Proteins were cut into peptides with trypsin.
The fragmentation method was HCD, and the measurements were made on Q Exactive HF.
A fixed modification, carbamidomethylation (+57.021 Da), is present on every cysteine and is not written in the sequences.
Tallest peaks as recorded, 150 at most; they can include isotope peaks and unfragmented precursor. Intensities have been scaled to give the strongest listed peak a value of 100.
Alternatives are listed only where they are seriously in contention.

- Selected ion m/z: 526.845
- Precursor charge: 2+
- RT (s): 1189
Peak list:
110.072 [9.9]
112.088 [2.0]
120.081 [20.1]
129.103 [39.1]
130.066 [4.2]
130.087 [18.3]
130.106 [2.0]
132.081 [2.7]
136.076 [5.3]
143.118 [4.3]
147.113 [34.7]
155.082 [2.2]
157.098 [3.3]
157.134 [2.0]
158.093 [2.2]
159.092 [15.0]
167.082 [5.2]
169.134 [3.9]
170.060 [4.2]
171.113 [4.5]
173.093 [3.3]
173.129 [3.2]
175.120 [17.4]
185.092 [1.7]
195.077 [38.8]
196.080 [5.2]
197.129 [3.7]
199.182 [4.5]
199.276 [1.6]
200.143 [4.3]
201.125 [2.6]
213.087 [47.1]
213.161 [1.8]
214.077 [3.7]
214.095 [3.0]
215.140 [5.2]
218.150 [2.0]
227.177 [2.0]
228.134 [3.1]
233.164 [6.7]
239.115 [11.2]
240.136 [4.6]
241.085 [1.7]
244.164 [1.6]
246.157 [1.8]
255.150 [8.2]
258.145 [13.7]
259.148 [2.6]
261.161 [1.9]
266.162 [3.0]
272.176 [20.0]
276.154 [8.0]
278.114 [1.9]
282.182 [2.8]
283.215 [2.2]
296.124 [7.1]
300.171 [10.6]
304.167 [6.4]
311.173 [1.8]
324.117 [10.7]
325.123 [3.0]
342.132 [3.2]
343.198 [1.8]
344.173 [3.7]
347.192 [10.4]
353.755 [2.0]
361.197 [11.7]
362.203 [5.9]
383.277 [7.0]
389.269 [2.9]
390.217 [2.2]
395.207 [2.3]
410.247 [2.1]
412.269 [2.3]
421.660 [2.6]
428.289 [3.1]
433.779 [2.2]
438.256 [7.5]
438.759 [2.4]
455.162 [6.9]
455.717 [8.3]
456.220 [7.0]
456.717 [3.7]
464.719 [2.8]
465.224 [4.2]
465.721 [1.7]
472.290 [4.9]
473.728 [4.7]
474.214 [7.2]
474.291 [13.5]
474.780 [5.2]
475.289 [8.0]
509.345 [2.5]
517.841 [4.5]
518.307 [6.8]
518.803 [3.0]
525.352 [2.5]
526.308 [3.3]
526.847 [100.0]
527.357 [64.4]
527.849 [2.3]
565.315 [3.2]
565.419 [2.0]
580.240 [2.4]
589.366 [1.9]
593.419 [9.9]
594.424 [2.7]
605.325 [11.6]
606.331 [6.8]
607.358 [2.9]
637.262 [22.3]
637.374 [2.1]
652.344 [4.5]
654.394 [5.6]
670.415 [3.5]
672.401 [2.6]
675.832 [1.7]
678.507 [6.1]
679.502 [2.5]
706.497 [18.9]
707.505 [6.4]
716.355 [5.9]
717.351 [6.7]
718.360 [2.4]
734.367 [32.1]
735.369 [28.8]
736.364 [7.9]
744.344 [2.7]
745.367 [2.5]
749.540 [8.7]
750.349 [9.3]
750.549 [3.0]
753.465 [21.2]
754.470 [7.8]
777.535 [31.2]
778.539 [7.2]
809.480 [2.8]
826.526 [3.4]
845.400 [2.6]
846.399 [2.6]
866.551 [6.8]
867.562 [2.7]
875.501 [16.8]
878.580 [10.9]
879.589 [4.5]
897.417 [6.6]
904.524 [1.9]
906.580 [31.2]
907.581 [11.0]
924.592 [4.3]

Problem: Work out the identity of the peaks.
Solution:
m/z 112.088: immonium R-NH3
m/z 129.103: y_1-H2O
m/z 130.087: y_1-NH3
m/z 130.106: y_1-H2O M+1
m/z 147.113: y_1
m/z 199.182: a_2
m/z 227.177: b_2
m/z 258.145: y_2-H2O
m/z 259.148: y_2-H2O M+1
m/z 276.154: y_2
m/z 347.192: y_3
m/z 353.755: b_6^2
m/z 383.277: b_3
m/z 389.269: b_7^2
m/z 517.841: prec-H2O^2
m/z 526.847: prec^2
m/z 565.419: a_5
m/z 593.419: b_5
m/z 594.424: b_5 M+1
m/z 670.415: y_6
m/z 678.507: a_6
m/z 706.497: b_6
m/z 707.505: b_6 M+1
m/z 749.540: a_7
m/z 750.549: a_7 M+1
m/z 777.535: b_7
m/z 778.539: b_7 M+1
m/z 809.480: y_7-NH3
m/z 826.526: y_7
m/z 878.580: a_8
m/z 879.589: a_8 M+1
m/z 906.580: b_8
m/z 907.581: b_8 M+1

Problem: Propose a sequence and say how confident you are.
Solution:
  LLRPIIAEK - confident